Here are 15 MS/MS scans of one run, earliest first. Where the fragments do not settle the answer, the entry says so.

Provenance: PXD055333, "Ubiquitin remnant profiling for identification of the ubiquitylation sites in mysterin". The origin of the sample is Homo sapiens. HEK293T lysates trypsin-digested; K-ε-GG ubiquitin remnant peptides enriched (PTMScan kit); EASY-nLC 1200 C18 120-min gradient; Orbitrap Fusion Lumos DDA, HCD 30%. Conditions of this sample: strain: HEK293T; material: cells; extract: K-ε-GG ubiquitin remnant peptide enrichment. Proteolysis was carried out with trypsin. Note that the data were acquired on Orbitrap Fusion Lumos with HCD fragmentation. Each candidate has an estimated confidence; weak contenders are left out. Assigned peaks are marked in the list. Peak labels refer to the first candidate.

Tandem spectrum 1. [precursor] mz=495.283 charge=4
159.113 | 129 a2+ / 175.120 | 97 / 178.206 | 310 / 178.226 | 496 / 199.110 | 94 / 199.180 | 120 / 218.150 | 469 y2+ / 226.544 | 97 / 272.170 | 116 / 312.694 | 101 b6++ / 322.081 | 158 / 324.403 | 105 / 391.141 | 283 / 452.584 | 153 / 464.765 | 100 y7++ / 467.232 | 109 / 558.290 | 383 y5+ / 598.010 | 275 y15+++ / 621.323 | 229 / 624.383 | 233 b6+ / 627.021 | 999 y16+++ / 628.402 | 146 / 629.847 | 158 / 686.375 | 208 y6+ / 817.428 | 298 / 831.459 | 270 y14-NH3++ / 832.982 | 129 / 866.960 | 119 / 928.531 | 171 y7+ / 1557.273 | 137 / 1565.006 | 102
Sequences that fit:
#1 VSIRPAPETVK[GG]KPQDAK (0.75)
#2 VSIRPAPETVKK[GG]PQDAK (0.15)
Observed mass: 1977.103 Da

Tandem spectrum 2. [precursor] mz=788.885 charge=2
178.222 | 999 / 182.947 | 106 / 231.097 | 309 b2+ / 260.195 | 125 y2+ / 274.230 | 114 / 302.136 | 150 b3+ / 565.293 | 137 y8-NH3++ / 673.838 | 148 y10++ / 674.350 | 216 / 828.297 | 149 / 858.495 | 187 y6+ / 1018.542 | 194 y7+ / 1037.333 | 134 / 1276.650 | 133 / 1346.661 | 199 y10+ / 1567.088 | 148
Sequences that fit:
#1 TEAEQC[Carbamidomethyl]K[GG]NLELK (0.90)
Observed mass: 1575.755 Da

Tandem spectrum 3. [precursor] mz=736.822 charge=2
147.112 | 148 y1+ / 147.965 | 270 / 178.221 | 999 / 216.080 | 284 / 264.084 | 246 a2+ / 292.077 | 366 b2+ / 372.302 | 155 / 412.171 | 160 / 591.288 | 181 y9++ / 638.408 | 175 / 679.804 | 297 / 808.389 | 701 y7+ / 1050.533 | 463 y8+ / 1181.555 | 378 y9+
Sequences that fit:
#1 C[Carbamidomethyl]MMK[GG]SSDC[Carbamidomethyl]VIK (0.90)
Observed mass: 1471.629 Da

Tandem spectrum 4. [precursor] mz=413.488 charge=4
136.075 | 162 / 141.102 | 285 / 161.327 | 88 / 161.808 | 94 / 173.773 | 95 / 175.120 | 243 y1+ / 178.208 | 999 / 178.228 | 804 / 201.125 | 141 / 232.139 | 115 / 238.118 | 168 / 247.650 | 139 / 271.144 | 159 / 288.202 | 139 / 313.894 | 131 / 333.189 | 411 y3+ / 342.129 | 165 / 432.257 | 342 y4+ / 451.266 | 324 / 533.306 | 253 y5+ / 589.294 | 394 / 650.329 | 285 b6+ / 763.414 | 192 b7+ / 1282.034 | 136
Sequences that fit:
#1 LQHAAELIK[GG]TVASR (0.90)
Observed mass: 1649.923 Da

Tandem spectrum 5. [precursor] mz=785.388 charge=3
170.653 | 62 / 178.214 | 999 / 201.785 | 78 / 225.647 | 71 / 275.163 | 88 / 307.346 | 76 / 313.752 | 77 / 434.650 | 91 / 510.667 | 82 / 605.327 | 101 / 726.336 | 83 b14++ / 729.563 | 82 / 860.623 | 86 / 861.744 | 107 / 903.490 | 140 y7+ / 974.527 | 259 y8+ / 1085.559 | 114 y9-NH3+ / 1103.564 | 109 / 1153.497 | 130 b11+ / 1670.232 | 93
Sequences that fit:
#1 KDTEAGETFSSVQANLSK[GG]AEK (0.55)
Observed mass: 2353.142 Da

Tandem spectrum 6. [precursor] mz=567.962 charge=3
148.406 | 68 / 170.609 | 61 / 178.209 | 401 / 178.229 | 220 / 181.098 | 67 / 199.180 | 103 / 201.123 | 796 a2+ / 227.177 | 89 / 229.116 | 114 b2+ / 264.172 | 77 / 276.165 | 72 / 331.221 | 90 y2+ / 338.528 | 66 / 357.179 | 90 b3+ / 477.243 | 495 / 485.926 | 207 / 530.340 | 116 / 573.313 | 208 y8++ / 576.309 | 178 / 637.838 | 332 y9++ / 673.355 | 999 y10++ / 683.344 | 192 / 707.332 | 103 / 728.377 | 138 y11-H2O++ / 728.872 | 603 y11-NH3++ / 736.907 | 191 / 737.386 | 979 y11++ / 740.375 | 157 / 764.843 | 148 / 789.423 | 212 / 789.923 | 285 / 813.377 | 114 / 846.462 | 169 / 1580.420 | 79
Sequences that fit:
#1 DLQAEALC[Carbamidomethyl]K[GG]LDRR (0.90)
Observed mass: 1700.864 Da

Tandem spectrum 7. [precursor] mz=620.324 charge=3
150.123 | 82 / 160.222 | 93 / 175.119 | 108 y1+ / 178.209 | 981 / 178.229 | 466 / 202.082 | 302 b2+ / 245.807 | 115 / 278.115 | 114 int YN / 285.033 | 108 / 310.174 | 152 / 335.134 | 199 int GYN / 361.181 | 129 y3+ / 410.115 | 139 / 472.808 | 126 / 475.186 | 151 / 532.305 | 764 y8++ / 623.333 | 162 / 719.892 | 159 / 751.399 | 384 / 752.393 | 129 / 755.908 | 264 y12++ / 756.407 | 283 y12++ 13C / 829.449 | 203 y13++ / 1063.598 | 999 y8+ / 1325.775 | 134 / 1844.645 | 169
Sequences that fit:
#1 SNFGYNIPLK[GG]HLADR (0.90)
Observed mass: 1857.950 Da

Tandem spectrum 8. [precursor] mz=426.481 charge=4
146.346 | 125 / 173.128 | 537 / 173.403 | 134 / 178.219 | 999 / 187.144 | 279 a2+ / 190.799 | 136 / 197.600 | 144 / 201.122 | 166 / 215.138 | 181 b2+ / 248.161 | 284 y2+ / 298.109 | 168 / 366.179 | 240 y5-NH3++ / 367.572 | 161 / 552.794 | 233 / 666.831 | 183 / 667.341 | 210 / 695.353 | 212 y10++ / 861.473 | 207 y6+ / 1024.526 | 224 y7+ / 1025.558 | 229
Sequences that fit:
#1 LTVDLHYLEK[GG]ETK (0.90)
Observed mass: 1701.895 Da

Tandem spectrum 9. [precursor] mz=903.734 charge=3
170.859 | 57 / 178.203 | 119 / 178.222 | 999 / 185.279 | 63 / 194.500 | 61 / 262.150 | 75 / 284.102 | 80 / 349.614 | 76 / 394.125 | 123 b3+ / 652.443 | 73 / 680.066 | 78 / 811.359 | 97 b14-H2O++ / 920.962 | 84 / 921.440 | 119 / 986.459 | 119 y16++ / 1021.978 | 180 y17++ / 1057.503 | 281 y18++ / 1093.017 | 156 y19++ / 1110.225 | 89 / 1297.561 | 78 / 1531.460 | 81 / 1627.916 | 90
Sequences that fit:
#1 YDDMAAAMK[GG]AVTEQGHELSNEER (0.60)
Observed mass: 2708.180 Da

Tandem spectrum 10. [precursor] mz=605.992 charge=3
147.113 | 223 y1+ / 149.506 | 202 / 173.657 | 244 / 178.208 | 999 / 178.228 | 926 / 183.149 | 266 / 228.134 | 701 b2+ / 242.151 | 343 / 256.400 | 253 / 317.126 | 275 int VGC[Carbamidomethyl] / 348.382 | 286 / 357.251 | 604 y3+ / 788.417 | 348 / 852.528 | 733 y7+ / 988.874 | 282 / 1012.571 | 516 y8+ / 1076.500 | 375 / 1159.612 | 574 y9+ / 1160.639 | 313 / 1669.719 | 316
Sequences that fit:
#1 INVGC[Carbamidomethyl]IFC[Carbamidomethyl]GPK[GG]VPIK (0.90)
Observed mass: 1814.954 Da

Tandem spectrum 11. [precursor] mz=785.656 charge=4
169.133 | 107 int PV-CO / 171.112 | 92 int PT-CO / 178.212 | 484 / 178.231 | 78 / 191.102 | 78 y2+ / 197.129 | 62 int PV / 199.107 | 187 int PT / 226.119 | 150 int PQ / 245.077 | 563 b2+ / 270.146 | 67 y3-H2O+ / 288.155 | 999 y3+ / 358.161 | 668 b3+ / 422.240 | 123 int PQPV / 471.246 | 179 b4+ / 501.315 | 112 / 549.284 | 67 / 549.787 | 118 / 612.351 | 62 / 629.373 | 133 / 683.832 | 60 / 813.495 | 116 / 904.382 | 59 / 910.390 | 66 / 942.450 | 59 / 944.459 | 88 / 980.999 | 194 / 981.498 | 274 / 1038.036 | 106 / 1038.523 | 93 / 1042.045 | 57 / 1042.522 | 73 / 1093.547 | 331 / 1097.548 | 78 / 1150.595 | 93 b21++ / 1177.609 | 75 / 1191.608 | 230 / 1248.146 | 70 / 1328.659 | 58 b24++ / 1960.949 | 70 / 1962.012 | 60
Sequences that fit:
#1 DEILPTTPISEQKGGK[GG]PEPPAMPQPVPTA (0.45)
#2 DEILPTTPISEQK[GG]GGKPEPPAMPQPVPTA (0.45)
Observed mass: 3138.595 Da

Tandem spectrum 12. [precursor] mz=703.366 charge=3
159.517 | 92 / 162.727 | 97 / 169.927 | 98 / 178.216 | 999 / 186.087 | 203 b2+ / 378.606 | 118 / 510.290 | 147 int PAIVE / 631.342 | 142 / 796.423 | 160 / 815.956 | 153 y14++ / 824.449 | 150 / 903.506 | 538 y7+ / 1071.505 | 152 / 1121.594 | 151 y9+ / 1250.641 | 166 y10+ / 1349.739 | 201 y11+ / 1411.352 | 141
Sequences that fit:
#1 GQEYPAIVEFAPFQK[GG]AAK (0.85)
#2 GQEYPAIVEFAPFQKAAK[GG] (0.05)
Observed mass: 2107.076 Da

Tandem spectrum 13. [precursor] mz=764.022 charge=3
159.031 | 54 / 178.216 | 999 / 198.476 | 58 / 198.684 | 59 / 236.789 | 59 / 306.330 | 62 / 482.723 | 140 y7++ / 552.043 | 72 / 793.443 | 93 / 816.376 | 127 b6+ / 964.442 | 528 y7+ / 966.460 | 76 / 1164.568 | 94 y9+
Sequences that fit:
#1 NK[GG]QEMAFYSLPEFEEWK (0.60)
Observed mass: 2289.044 Da

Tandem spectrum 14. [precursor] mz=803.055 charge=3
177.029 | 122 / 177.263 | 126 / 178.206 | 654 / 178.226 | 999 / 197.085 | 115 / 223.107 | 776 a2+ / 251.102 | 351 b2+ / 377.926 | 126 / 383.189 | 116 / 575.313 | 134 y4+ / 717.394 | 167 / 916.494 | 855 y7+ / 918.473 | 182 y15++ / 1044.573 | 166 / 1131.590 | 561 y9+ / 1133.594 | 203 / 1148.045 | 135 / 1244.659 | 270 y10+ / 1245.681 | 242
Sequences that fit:
#1 SYFSSFTDDIISQPMLK[GG]GEK (0.80)
#2 SYFSSFTDDIISQPMLKGEK[GG] (0.10)
Observed mass: 2406.143 Da

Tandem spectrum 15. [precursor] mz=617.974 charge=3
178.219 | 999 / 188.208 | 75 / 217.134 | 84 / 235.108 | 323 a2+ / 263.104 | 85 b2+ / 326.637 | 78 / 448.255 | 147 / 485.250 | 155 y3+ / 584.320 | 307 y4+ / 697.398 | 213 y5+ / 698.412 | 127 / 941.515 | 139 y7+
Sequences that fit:
#1 DFFGK[GG]SDPFLVFYR (0.90)
Observed mass: 1850.900 Da